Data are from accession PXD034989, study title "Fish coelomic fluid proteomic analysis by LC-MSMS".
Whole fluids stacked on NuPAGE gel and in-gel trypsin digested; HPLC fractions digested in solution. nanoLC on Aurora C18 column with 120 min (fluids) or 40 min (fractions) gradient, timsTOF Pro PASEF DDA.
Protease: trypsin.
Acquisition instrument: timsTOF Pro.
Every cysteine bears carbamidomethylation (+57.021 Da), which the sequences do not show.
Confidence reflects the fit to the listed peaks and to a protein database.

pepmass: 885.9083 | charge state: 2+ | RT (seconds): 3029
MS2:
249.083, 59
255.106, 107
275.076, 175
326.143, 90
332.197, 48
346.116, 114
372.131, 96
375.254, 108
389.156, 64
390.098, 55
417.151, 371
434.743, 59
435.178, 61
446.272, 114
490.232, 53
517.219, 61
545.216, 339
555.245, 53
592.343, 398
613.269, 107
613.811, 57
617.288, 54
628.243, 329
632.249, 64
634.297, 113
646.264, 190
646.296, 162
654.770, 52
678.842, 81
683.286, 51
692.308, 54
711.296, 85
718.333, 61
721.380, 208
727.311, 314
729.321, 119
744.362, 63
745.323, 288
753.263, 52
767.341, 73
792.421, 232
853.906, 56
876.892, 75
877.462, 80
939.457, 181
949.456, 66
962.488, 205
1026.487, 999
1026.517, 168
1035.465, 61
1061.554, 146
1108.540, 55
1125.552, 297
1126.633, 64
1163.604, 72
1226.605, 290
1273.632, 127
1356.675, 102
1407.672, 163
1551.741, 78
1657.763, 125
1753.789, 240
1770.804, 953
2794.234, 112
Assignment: GGCAAQTVSM(+15.99)AEFALNK
Conf.: 99%
Other contenders: none
Modified residues: oxidation on M10; Formula: C73H119N21O26S2; Calculated mass: 1769.8077 Da; Backbone bonds with an ion: 10 of 16; Source protein: Alpha-2-macroglobulin-like (LOC116038854, A0A8C9Y2E2); Location: 294-310; Precursor neutral mass: 1769.802 Da
Fragment ions: b3 (275.076) | int FAL (332.197) | b4 (346.116) | a5 (389.156) | b5 (417.151) | a6 (517.219) | b6 (545.216) | y5 (592.343) | y11++ (613.811) | b7-H2O (628.243) | b7 (646.264) | y6 (721.380) | b8-H2O (727.311) | b8 (745.323) | y7 (792.421) | precursor-CH4SO++ (853.906) | precursor-H2O++ (876.892) | y8 (939.457) | y9-CH4SO (962.488) | y9 (1026.487) | y10-CH4SO (1061.554) | y10-NH3 (1108.540) | y10 (1125.552) | y11 (1226.605) | y13-H2O (1407.672) | precursor (1770.804)